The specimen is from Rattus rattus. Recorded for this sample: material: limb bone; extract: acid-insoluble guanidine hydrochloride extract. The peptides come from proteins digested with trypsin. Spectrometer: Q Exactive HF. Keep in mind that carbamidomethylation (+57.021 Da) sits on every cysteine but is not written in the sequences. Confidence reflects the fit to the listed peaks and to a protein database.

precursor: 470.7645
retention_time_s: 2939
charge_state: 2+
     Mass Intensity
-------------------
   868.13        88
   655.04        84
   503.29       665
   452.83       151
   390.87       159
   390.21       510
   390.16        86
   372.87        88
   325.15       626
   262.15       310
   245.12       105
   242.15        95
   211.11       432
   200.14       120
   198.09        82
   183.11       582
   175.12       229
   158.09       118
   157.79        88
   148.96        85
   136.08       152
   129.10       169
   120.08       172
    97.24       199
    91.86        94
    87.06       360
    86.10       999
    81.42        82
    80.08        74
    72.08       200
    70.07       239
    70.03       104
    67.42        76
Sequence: (-17.03)-QVNLLQSR
Estimated confidence: 0.99
Mods: cyclisation to pyroglutamate on the N-terminus | Mass error: +0.7 ppm | Matched intensity: 69% | Cleavages seen: 6 of 7 | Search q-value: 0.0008 | Protein match: Ig-like domain-containing protein (A0ABK0LGP7) | Position in protein: 1-8
Interpreted peaks:
ion	m/z
V immonium	72.08
L/I immonium	86.10
N immonium	87.06
y1-NH3	158.09
y1	175.12
a2	183.11
b2	211.11
internal LQ	242.15
y2-NH3	245.12
y2	262.15
b3	325.15
y3	390.21
y4	503.29